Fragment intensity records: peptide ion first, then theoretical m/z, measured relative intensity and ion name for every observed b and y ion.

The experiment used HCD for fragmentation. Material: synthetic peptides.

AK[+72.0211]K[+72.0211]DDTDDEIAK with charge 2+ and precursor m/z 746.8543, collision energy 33
- mz:147.113 ab:72 "y1+"
- mz:218.150 ab:44 "y2+"
- mz:272.160 ab:68 "b2+"
- mz:331.234 ab:15 "y3+"
- mz:460.277 ab:19 "y4+"
- mz:472.277 ab:28 "b3+"
- mz:575.304 ab:15 "y5+"
- mz:587.304 ab:9 "b4+"
- mz:611.278 ab:9 "y10++"
- mz:690.330 ab:14 "y6+"
- mz:702.330 ab:5 "b5+"
- mz:711.336 ab:18 "y11++"
- mz:791.378 ab:24 "y7+"
- mz:906.405 ab:35 "y8+"
- mz:1021.432 ab:100 "y9+"
- mz:1221.548 ab:100 "y10+"

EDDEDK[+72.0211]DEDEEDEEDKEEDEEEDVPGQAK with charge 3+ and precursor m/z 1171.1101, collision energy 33
- mz:245.077 ab:13 "b2+"
- mz:360.104 ab:10 "b3+"
- mz:403.230 ab:12 "y4+"
- mz:489.146 ab:11 "b4+"
- mz:500.283 ab:100 "y5+"
- mz:599.351 ab:15 "y6+"
- mz:1216.533 ab:10 "y11+"
- mz:1474.618 ab:10 "y13+"

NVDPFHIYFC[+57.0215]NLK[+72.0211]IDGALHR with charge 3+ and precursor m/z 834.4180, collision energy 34
- mz:175.119 ab:63 "y1+"
- mz:214.119 ab:39 "b2+"
- mz:312.178 ab:18 "y2+"
- mz:329.146 ab:13 "b3+"
- mz:425.262 ab:9 "y3+"
- mz:553.320 ab:86 "y5+"
- mz:573.267 ab:8 "b5+"
- mz:668.347 ab:90 "y6+"
- mz:710.326 ab:8 "b6+"
- mz:760.853 ab:23 "b12++"
- mz:781.432 ab:100 "y7+"
- mz:823.410 ab:10 "b7+"
- mz:981.548 ab:55 "y8+"
- mz:986.473 ab:9 "b8+"
- mz:1133.542 ab:12 "b9+"

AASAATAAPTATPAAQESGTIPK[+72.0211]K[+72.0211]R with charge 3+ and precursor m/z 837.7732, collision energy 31
- mz:143.081 ab:5 "b2+"
- mz:175.119 ab:12 "y1+"
- mz:230.114 ab:4 "b3+"
- mz:301.151 ab:7 "b4+"
- mz:336.706 ab:17 "y4++"
- mz:372.188 ab:11 "b5+"
- mz:375.235 ab:5 "y2+"
- mz:393.248 ab:2 "y5++"
- mz:473.235 ab:8 "b6+"
- mz:515.798 ab:2 "y8++"
- mz:544.273 ab:12 "b7+"
- mz:575.351 ab:7 "y3+"
- mz:580.320 ab:1 "y9++"
- mz:615.310 ab:9 "b8+"
- mz:644.349 ab:1 "y10++"
- mz:672.404 ab:100 "y4+"
- mz:715.386 ab:1 "y12++"
- mz:763.912 ab:9 "y13++"
- mz:785.488 ab:8 "y5+"
- mz:813.410 ab:1 "b10+"
- mz:814.436 ab:2 "y14++"
- mz:884.447 ab:1 "b11+"
- mz:886.536 ab:8 "y6+"
- mz:943.557 ab:20 "y7+"
- mz:949.005 ab:11 "y17++"
- mz:984.523 ab:1 "y18++"
- mz:985.495 ab:4 "b12+"
- mz:1030.589 ab:22 "y8+"
- mz:1141.603 ab:1 "y22++"
- mz:1159.632 ab:14 "y9+"
- mz:1169.100 ab:1 "b24++"
- mz:1287.690 ab:7 "y10+"
- mz:1358.727 ab:4 "y11+"
- mz:1429.765 ab:1 "y12+"
- mz:1526.817 ab:12 "y13+"
- mz:1627.865 ab:1 "y14+"
- mz:1698.902 ab:1 "y15+"

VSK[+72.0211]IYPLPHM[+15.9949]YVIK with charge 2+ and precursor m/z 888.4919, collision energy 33
- mz:147.113 ab:20 "y1+"
- mz:187.108 ab:5 "b2+"
- mz:260.197 ab:10 "y2+"
- mz:387.224 ab:89 "b3+"
- mz:452.241 ab:7 "y7++"
- mz:500.308 ab:28 "b4+"
- mz:522.329 ab:8 "y4+"
- mz:557.310 ab:8 "y9++"
- mz:638.842 ab:6 "y10++"
- mz:663.371 ab:7 "b5+"
- mz:669.364 ab:11 "y5+"
- mz:806.423 ab:7 "y6+"
- mz:903.476 ab:67 "y7+"
- mz:1016.560 ab:9 "y8+"
- mz:1107.620 ab:3 "b9+"
- mz:1113.613 ab:100 "y9+"
- mz:1276.676 ab:50 "y10+"
- mz:1389.760 ab:15 "y11+"

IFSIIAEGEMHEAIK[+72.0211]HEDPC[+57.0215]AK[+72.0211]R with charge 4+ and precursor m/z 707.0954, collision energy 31
- mz:175.119 ab:39 "y1+"
- mz:261.160 ab:79 "b2+"
- mz:348.192 ab:44 "b3+"
- mz:362.166 ab:1 "y8+++"
- mz:375.235 ab:16 "y2+"
- mz:446.272 ab:3 "y3+"
- mz:461.276 ab:3 "b4+"
- mz:533.259 ab:4 "y12+++"
- mz:574.360 ab:4 "b5+"
- mz:679.326 ab:4 "b12++"
- mz:684.647 ab:4 "y16+++"
- mz:708.342 ab:100 "b18+++"
- mz:727.661 ab:4 "y17+++"
- mz:734.864 ab:4 "y11++"
- mz:799.386 ab:23 "y12++"
- mz:867.915 ab:6 "y13++"
- mz:947.425 ab:2 "y7+"
- mz:997.957 ab:4 "y15++"
- mz:1026.467 ab:1 "y16++"
- mz:1084.484 ab:26 "y8+"

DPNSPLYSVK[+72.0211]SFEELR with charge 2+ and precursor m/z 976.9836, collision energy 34
- mz:175.119 ab:18 "y1+"
- mz:213.087 ab:21 "b2+"
- mz:288.203 ab:22 "y2+"
- mz:327.130 ab:22 "b3+"
- mz:414.162 ab:34 "b4+"
- mz:417.246 ab:11 "y3+"
- mz:511.215 ab:4 "b5+"
- mz:546.288 ab:7 "y4+"
- mz:624.299 ab:7 "b6+"
- mz:693.357 ab:11 "y5+"
- mz:770.406 ab:4 "y12++"
- mz:780.389 ab:38 "y6+"
- mz:787.362 ab:4 "b7+"
- mz:813.922 ab:1 "y13++"
- mz:874.394 ab:2 "b8+"
- mz:973.463 ab:2 "b9+"
- mz:980.505 ab:47 "y7+"
- mz:1079.573 ab:28 "y8+"
- mz:1166.605 ab:90 "y9+"
- mz:1329.668 ab:65 "y10+"
- mz:1442.753 ab:18 "y11+"
- mz:1539.805 ab:100 "y12+"
- mz:1626.837 ab:18 "y13+"
- mz:1740.880 ab:5 "y14+"

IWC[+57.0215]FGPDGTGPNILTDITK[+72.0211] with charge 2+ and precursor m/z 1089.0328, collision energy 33
- mz:300.171 ab:100 "b2+"
- mz:649.340 ab:48 "y5+"
- mz:762.424 ab:78 "y6+"
- mz:1086.604 ab:35 "y9+"
- mz:1143.626 ab:57 "y10+"
- mz:1301.695 ab:67 "y12+"
- mz:1513.774 ab:52 "y14+"
- mz:1570.796 ab:42 "y15+"
- mz:1717.864 ab:66 "y16+"

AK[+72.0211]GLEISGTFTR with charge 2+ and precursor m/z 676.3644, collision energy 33
- mz:175.119 ab:23 "y1+"
- mz:272.160 ab:28 "b2+"
- mz:276.167 ab:3 "y2+"
- mz:329.182 ab:35 "b3+"
- mz:423.235 ab:2 "y3+"
- mz:442.266 ab:3 "b4+"
- mz:465.251 ab:2 "b9++"
- mz:571.309 ab:4 "b5+"
- mz:581.304 ab:11 "y5+"
- mz:640.846 ab:2 "y11++"
- mz:668.336 ab:36 "y6+"
- mz:781.420 ab:32 "y7+"
- mz:910.463 ab:45 "y8+"
- mz:929.494 ab:10 "b9+"
- mz:1023.547 ab:14 "y9+"
- mz:1080.568 ab:100 "y10+"

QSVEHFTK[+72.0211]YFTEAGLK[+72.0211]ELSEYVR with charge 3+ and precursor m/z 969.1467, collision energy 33
- mz:175.119 ab:52 "y1+"
- mz:216.098 ab:7 "b2+"
- mz:274.187 ab:14 "y2+"
- mz:315.166 ab:4 "b3+"
- mz:437.251 ab:21 "y3+"
- mz:515.254 ab:16 "b8++"
- mz:548.288 ab:6 "y8++"
- mz:566.293 ab:24 "y4+"
- mz:581.268 ab:4 "b5+"
- mz:596.785 ab:9 "b9++"
- mz:653.325 ab:49 "y5+"
- mz:720.843 ab:7 "b11++"
- mz:728.336 ab:5 "b6+"
- mz:766.409 ab:60 "y6+"
- mz:783.904 ab:4 "y13++"
- mz:785.365 ab:4 "b12++"
- mz:829.384 ab:14 "b7+"
- mz:895.452 ab:100 "y7+"
- mz:1029.500 ab:29 "b8+"
- mz:1095.568 ab:96 "y8+"
- mz:1192.563 ab:26 "b9+"
- mz:1208.652 ab:23 "y9+"
- mz:1265.674 ab:79 "y10+"
- mz:1336.711 ab:43 "y11+"
- mz:1339.632 ab:10 "b10+"
- mz:1465.753 ab:16 "y12+"
- mz:1566.801 ab:24 "y13+"
- mz:1810.865 ab:5 "b15+"

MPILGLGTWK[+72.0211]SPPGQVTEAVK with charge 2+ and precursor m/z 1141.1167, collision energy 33
- mz:147.113 ab:7 "y1+"
- mz:229.101 ab:7 "b2+"
- mz:246.181 ab:6 "y2+"
- mz:342.185 ab:40 "b3+"
- mz:455.269 ab:7 "b4+"
- mz:512.290 ab:11 "b5+"
- mz:547.309 ab:19 "y5+"
- mz:625.374 ab:7 "b6+"
- mz:928.510 ab:16 "y9+"
- mz:1025.563 ab:100 "y10+"
- mz:1112.595 ab:32 "y11+"
- mz:1312.711 ab:17 "y12+"
- mz:1498.790 ab:9 "y13+"
- mz:1656.859 ab:11 "y15+"